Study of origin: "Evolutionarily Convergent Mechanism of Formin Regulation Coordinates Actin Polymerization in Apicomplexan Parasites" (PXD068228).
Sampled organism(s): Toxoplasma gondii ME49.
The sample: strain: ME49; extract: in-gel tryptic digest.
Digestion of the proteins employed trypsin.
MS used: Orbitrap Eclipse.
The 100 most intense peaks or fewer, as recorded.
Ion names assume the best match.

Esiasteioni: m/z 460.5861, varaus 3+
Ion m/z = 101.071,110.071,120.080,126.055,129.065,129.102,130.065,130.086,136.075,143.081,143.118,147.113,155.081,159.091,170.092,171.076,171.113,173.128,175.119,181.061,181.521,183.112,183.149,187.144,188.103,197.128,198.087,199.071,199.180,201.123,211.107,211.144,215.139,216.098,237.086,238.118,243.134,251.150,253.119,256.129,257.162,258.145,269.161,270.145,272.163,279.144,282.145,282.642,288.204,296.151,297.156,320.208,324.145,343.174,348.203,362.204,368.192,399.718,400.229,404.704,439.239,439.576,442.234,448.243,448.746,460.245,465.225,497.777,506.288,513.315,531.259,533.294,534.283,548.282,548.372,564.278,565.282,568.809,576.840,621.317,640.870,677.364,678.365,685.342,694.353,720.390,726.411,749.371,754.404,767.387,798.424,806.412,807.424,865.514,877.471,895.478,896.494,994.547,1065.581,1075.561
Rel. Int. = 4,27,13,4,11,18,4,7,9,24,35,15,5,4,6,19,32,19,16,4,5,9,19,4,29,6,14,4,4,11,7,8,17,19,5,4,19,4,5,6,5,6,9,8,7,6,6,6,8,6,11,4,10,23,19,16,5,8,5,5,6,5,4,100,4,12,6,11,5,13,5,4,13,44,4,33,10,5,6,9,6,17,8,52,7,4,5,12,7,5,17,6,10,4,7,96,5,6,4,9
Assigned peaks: y1 = 147.11, y3 = 362.20, y4 = 548.28, y5 = 685.34, y5(2+) = 343.17, y6 = 798.42, y6(2+) = 399.72, y7 = 895.48, y7(2+) = 448.24, y8 = 994.55, y8(2+) = 497.78, y9 = 1065.58, y9(2+) = 533.29, b2 = 216.10, y1-18 = 129.10, y1-17 = 130.09, y2-18 = 257.16, y2-17 = 258.15, y4-17 = 531.26, y7-18 = 877.47, y7-18(2+) = 439.24, b2-18 = 198.09, b2-17 = 199.07, b3-18 = 297.16, b4-18 = 368.19, a2 = 188.10, int. VA-28 = 143.12, int. VA = 171.11, int. TV-28 = 173.13, int. TV-18 = 183.11, int. PL-28 = 183.15, int. VP = 197.13, int. TV = 201.12, int. PL = 211.14, int. LH = 251.15, int. HW-28 = 296.15, int. HW = 324.15, int. PLH = 348.20, int. PLHW = 534.28, int. PLHWS = 621.32, int. PLHWSQ = 749.37, immonium Q = 101.07, immonium H = 110.07, immonium W = 159.09, y7(2+) 13C = 448.75
Suggested sequence: NTVAVPLHWSQK
Match probability: 0.99
Modified residues: none; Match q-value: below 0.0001; Protein: PSP protein (TGME49_314740, S8G2M6); Taxon: Toxoplasma gondii; Order taken from the database: N1-T2, S10-Q11